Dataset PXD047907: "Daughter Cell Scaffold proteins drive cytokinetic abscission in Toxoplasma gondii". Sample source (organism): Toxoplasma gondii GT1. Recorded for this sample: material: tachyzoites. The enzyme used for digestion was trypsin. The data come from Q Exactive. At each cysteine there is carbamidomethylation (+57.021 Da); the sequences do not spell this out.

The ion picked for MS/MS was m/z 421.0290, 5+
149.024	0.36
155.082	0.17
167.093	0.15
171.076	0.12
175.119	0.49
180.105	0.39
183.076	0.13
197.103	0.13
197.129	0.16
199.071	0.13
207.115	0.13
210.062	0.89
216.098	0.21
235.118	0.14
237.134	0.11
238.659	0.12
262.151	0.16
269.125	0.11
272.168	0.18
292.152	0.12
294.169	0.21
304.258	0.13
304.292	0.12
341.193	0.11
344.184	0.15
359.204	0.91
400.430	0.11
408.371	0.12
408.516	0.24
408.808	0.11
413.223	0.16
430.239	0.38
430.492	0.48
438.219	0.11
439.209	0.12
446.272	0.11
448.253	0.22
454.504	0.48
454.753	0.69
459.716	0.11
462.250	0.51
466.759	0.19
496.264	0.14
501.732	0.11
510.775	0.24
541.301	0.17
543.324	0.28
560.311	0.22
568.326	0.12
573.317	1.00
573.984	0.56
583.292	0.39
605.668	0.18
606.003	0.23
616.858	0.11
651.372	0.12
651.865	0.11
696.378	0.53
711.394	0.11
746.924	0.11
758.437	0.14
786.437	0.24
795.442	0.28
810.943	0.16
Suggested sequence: NTAPPQARPHVHVLSHPSR (confidence 99%)
Modifications: none
Monoisotopic mass: 2100.1089 Da
Precursor error: -0.2 ppm
Cleavages seen: 14 of 18
From protein: Actin like protein ALP1 (TGGT1_219280, A0A125YSC0)
Order taken from the database: N1-T2, R8-V11
Fragment matches:
mz,ion
175.119,y1
262.151,y2
359.204,y3
180.105,y3^2
496.264,y4
583.292,y5
292.152,y5^2
696.378,y6
795.442,y7
466.759,y8^2
711.394,y12^2
746.924,y13^2
810.943,y14^2
573.317,y15^3
605.668,y16^3
216.098,b2
341.193,y3-18
199.071,b2-17
269.125,b3-18
606.003,y16^3+i